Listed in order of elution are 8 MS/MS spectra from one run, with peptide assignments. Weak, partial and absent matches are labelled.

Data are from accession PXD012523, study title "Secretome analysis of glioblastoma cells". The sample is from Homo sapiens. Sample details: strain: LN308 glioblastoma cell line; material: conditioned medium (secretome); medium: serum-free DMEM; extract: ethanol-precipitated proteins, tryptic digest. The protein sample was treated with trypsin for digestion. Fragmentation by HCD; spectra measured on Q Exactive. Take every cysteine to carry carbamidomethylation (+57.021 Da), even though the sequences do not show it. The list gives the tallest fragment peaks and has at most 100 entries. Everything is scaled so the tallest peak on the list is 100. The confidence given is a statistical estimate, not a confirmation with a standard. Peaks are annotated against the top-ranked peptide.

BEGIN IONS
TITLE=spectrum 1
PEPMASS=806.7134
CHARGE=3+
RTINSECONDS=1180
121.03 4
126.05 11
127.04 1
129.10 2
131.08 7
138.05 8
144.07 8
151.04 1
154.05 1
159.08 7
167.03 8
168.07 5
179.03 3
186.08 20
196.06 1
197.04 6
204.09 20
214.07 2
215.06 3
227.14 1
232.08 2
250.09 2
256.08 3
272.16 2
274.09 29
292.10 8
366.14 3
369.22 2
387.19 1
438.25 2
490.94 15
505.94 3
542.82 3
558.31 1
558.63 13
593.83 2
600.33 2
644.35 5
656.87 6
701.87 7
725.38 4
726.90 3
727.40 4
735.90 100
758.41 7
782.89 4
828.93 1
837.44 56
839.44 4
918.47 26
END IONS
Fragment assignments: none
Candidate sequences: no peptide assigned

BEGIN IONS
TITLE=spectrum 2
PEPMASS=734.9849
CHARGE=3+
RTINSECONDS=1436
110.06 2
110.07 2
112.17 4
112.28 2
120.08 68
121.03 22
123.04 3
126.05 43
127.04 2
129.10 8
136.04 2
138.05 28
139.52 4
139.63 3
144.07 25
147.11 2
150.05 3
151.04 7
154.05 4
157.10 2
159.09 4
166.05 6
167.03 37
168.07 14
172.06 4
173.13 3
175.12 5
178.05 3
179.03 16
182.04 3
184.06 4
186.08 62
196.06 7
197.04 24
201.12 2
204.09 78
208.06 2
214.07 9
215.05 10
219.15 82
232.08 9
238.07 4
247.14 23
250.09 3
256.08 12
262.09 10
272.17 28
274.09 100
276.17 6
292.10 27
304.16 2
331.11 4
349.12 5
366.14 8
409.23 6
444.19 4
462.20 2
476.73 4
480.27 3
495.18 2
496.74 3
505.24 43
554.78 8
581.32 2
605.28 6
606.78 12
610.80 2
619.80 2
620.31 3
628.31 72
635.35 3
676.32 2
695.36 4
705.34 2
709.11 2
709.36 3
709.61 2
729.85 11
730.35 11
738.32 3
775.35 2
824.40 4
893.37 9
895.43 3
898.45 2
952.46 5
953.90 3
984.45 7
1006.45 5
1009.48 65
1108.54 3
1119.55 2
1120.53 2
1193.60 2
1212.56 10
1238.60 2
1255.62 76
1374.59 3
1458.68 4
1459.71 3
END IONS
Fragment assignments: 274.09 (NeuAc-H2O), 219.15 (a2), 204.09 (HexNAc), 1255.62 (Y0), 628.31 (Y0^2+), 120.08 (Imm-F), 1009.48 (y10), 186.08 (HexNAc-H2O), 505.24 (y10^2+), 272.17 (y2), 138.05 (HexNAc fragment), 292.10 (NeuAc), 144.07 (HexNAc fragment), 247.14 (b2), 168.07 (HexNAc-2H2O), 729.85 (Y1^2+), 730.35 (Y1^2+ 13C), 366.14 (HexHexNAc), 554.78 (y11^2+), 129.10 (VG-28 internal), 984.45 (b10), 409.23 (y3), 276.17 (a3), 952.46 (y9), 175.12 (y1), 824.40 (y7), 695.36 (y6), 476.73 (y9^2+), 1108.54 (y11), 480.27 (y4), 895.43 (y8), 581.32 (y5), 110.07 (Imm-H), 304.16 (b3), 157.10 (VG internal)
Candidate sequences:
#1 FVGGAENT(+947.32)AHPR	90%
Intensity explained: 70%

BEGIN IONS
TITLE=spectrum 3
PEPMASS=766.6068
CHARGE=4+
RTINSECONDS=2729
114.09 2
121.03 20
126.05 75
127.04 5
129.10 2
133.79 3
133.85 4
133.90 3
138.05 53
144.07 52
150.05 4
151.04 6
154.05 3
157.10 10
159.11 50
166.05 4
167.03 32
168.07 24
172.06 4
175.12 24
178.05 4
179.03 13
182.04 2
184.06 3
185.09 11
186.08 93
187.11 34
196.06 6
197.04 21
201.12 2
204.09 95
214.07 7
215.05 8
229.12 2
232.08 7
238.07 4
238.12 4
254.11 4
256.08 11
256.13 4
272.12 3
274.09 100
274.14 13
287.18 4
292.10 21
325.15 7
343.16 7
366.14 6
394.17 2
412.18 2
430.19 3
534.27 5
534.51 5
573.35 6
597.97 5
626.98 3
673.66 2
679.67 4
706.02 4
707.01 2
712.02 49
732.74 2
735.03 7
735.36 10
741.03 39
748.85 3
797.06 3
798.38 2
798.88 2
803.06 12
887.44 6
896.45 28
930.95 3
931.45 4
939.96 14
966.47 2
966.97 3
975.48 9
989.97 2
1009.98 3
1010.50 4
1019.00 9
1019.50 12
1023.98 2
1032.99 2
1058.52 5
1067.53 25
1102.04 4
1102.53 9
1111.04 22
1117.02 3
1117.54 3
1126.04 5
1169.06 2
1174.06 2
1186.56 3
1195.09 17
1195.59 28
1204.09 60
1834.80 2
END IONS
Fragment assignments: 274.09 (NeuAc-H2O), 204.09 (HexNAc), 186.08 (HexNAc-H2O), 1204.09 (Y0^2+), 138.05 (HexNAc fragment), 144.07 (HexNAc fragment), 159.11 (a2), 712.02 (y18^3+), 741.03 (y19^3+), 187.11 (b2), 896.45 (y14^2+), 1067.53 (y18^2+), 168.07 (HexNAc-2H2O), 175.12 (y1), 1111.04 (y19^2+), 292.10 (NeuAc), 939.96 (y15^2+), 274.14 (b3), 1019.50 (y17^2+ 13C), 803.06 (Y0^3+), 185.09 (SP internal), 157.10 (SP-28 internal), 975.48 (y16^2+), 1019.00 (y17^2+), 1102.53 (y19-17^2+), 343.16 (SPSA internal), 366.14 (HexHexNAc), 573.35 (y4), 887.44 (y14-18^2+), 1058.52 (y18-18^2+), 534.27 (y18^4+), 534.51 (y18^4+ 13C), 597.97 (y14^3+), 931.45 (y15-17^2+), 1102.04 (y19-18^2+), 287.18 (y4^2+), 679.67 (y17^3+), 256.13 (b3-18), 254.11 (SPS-18 internal), 626.98 (y15^3+), 272.12 (SPS internal), 930.95 (y15-18^2+), 748.85 (y11^2+), 1009.98 (y17-18^2+), 966.97 (y16-17^2+)
Candidate sequences:
#1 SVSPSASPVVCYQSNRDELRR plus O-linked sugar of composition HexNAc1Hex1NeuAc1 (+656.228 Da), site not determined	90%

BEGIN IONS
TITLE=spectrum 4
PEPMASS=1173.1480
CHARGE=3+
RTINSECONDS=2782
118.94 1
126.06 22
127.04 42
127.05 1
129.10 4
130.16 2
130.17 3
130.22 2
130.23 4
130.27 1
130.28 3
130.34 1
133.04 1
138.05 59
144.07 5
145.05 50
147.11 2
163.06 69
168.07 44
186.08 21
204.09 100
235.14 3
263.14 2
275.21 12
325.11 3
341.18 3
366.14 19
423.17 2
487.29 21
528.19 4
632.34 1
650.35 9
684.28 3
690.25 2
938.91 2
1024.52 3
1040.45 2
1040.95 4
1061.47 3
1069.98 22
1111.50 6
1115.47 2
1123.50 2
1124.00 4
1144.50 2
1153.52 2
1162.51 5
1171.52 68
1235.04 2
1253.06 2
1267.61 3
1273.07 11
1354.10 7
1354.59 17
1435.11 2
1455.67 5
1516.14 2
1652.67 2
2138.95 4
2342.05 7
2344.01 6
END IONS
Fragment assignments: 204.09 (HexNAc), 1171.52 (Y1^2+), 138.05 (HexNAc fragment), 168.07 (HexNAc-2H2O), 1069.98 (Y0^2+), 487.29 (y4), 186.08 (HexNAc-H2O), 366.14 (HexHexNAc), 1354.59 (Y3^2+ 13C), 275.21 (y2), 1273.07 (Y2^2+), 650.35 (y5), 2342.05 (Y1), 1354.10 (Y3^2+), 144.07 (HexNAc fragment), 1455.67 (y13), 528.19 (Hex2HexNAc), 2138.95 (Y0), 129.10 (y1-18), 1267.61 (y11), 684.28 (b5), 1024.52 (y8), 341.18 (PDK internal), 235.14 (a2), 1435.11 (Y4^2+), 1652.67 (b14), 147.11 (y1), 938.91 (y16^2+), 263.14 (b2), 423.17 (b3), 1516.14 (Y5^2+), 632.34 (y5-18), 133.04 (Imm-C(cam))
Candidate sequences:
#1 VYCN(+1378.48)FTSGGETCIYPDKK	90%
Intensity explained: 65% | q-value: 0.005

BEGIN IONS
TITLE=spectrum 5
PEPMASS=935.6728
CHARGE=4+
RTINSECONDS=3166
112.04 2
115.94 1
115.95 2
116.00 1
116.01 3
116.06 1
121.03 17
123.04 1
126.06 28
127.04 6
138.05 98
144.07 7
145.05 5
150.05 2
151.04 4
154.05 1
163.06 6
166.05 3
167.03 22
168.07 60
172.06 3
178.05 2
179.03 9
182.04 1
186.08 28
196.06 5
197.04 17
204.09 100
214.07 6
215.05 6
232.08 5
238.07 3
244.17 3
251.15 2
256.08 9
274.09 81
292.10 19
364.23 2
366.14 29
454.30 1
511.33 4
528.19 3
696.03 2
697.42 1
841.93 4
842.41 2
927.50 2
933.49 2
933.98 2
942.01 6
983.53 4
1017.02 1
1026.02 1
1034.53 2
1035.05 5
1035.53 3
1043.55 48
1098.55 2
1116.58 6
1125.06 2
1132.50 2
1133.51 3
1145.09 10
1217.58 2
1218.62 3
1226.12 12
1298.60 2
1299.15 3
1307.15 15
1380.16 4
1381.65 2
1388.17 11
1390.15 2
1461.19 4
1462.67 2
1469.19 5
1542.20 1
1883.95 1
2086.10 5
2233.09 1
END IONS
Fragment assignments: 204.09 (HexNAc), 138.05 (HexNAc fragment), 274.09 (NeuAc-H2O), 168.07 (HexNAc-2H2O), 1043.55 (Y1^2+), 366.14 (HexHexNAc), 186.08 (HexNAc-H2O), 292.10 (NeuAc), 1307.15 (Y4^2+), 1226.12 (Y3^2+), 1388.17 (Y5^2+), 1145.09 (Y2^2+), 144.07 (HexNAc fragment), 1116.58 (Y1+Fuc^2+), 942.01 (Y0^2+), 2086.10 (Y1), 511.33 (y5), 244.17 (y2), 528.19 (Hex2HexNAc), 696.03 (Y1^3+), 364.23 (b3), 927.50 (y9), 251.15 (b2), 697.42 (y7), 454.30 (y4)
Candidate sequences:
#1 LHINHNN(+1856.66)LTESVGPLPK	90%
Intensity explained: 70% | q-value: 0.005

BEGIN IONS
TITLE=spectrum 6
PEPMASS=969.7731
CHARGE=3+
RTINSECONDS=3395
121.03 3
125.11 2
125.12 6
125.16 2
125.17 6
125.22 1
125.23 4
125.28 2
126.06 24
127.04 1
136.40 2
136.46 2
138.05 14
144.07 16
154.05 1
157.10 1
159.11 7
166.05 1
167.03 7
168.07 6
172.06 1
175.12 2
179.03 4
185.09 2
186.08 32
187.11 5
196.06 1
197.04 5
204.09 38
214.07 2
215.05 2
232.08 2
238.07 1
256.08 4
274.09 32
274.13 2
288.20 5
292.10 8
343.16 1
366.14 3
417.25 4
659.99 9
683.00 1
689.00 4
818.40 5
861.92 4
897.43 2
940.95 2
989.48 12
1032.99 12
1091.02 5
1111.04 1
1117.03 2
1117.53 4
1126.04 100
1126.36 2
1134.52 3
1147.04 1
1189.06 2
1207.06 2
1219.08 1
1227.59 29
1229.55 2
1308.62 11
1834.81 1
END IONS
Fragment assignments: 1126.04 (Y0^2+), 204.09 (HexNAc), 186.08 (HexNAc-H2O), 274.09 (NeuAc-H2O), 1227.59 (Y1^2+), 144.07 (HexNAc fragment), 138.05 (HexNAc fragment), 1032.99 (y18^2+), 989.48 (y17^2+), 659.99 (y17^3+), 292.10 (NeuAc), 159.11 (a2), 168.07 (HexNAc-2H2O), 288.20 (y2), 818.40 (y13^2+), 187.11 (b2), 861.92 (y14^2+), 417.25 (y3), 689.00 (y18^3+), 366.14 (HexHexNAc), 897.43 (y15^2+), 940.95 (y16^2+), 175.12 (y1), 185.09 (SP internal), 343.16 (SPSA internal), 157.10 (SP-28 internal)
Candidate sequences:
#1 SVSPSASPVVCYQSNRDELR, carrying O-linked sugar of composition HexNAc1Hex1NeuAc1 (+656.228 Da) at an undetermined site	90%

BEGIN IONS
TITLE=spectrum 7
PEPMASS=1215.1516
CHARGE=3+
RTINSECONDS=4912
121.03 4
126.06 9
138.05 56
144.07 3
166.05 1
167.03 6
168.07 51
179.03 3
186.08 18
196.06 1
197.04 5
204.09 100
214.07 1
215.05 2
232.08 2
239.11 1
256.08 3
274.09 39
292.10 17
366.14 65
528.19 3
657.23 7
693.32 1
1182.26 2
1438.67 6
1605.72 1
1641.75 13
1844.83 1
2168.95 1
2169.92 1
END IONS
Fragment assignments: none
Candidate sequences: unknown

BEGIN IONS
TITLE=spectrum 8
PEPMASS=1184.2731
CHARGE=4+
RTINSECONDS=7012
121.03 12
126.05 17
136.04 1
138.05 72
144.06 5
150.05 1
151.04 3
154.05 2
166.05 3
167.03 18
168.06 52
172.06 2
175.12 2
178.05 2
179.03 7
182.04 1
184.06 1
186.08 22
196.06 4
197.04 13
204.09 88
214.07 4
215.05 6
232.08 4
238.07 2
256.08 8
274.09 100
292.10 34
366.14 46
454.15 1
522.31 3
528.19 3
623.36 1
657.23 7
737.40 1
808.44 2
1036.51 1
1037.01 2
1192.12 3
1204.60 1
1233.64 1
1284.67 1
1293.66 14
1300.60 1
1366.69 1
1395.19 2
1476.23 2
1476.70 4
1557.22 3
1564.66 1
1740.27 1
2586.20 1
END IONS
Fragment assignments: 274.09 (NeuAc-H2O), 204.09 (HexNAc), 138.05 (HexNAc fragment), 168.06 (HexNAc-2H2O), 366.14 (HexHexNAc), 292.10 (NeuAc), 186.08 (HexNAc-H2O), 1293.66 (Y1^2+), 657.23 (HexHexNAcNeuAc), 144.06 (HexNAc fragment), 522.31 (y4), 528.19 (Hex2HexNAc), 1192.12 (Y0^2+), 1476.23 (Y3^2+), 1395.19 (Y2^2+), 175.12 (y1), 808.44 (y7), 1366.69 (Y1+Fuc^2+), 737.40 (y6), 623.36 (y5), 1204.60 (b12)
Candidate sequences:
#1 LGLSFNSISAVDN(+2350.83)GSLANTPHLR	90%
Intensity explained: 78% | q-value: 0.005